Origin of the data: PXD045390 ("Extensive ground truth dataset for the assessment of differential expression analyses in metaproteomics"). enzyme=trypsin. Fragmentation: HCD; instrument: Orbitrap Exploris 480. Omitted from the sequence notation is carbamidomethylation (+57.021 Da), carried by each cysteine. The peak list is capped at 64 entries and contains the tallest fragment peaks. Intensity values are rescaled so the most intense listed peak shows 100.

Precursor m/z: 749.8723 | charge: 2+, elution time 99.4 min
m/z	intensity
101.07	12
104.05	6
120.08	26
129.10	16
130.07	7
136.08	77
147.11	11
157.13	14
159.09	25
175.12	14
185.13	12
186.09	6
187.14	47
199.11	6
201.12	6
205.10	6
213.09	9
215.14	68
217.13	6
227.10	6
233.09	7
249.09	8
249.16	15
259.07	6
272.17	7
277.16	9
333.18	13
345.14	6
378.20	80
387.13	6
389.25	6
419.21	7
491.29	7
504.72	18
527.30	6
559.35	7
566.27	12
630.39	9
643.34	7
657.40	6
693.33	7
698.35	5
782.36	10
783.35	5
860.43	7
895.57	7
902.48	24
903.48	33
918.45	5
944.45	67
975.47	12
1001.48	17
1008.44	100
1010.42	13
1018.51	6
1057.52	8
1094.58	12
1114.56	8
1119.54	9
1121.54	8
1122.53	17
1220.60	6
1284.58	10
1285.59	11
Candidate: TLYLPETDFPM[+15.9949]R
Assignment confidence: good
Other contenders: nothing close
Modified residues: oxidation on M11 | Elemental formula: C68H103N15O21S | Precursor error: +8.5 ppm | Explained intensity: 59% | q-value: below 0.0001 | Measured neutral mass: 1497.730 Da | Residues whose order the peaks leave open: T1-L2, P5-D8, P10-M11
Assigned peaks:
imm M 104.05
imm F 120.08
imm Y 136.08
y1+ 175.12
a2+ 187.14
PE-CO internal 199.11
b2+ 215.14
PE internal 227.10
LY-CO internal 249.16
LY internal 277.16
b3+ 378.20
y3+ 419.21
b4+ 491.29
y8++ 504.72
y4+ 566.27
y8-CH4SO+ 944.45
y8+ 1008.44
y9-CH4SO+ 1057.52
y9+ 1121.54
y10-CH4SO+ 1220.60
y10+ 1284.58
y10+ 13C 1285.59